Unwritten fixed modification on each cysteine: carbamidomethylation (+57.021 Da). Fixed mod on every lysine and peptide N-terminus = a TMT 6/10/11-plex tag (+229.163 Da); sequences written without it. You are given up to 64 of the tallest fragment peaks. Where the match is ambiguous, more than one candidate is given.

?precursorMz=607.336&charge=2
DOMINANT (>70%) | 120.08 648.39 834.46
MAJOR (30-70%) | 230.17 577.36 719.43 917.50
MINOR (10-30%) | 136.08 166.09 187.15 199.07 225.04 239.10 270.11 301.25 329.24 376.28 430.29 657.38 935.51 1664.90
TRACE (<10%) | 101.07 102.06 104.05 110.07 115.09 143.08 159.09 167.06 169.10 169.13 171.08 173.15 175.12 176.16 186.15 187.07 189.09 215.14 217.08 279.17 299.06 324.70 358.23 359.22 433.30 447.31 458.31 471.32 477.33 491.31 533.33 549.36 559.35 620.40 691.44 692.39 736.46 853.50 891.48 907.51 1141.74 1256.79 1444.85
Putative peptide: VTFAADTLF
P(correct): 0.99
Close rivals: -
Mods: only the fixed ones | Formula: C55[13C]4H89N10[15N]O16 | Calculated mass: 1212.6593 Da | Intensity explained: 70% | Species: Cupriavidus necator | Termini: one end was not made by the enzyme | Residues the ladder does not order: none
What each peak is:
y1: 166.09
y2: 279.17
b1: 329.24
b2: 430.29
b3: 577.36
b4: 648.39
b5: 719.43
b6: 834.46
b7: 935.51
b3-H2O: 559.35
b7-H2O: 917.50
a1: 301.25
a3: 549.36
a4: 620.40
a5: 691.44
a7: 907.51
int(AA-CO): 115.09
int(AA): 143.08
int(AD): 187.07
int(TL-CO): 187.15
int(DT-CO): 189.09
int(DT-H2O): 199.07
int(TL): 215.14
int(DT): 217.08
immonium F: 120.08
whole tag: 230.17

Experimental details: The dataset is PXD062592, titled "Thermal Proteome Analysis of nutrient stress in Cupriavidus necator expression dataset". Species: Cupriavidus necator H16. Experimental condition: strain: H16; material: cells. The peptides come from proteins digested with trypsin. Mass spectrometer: Q Exactive. The software merged each recognised isotope cluster into one peak at charge 1.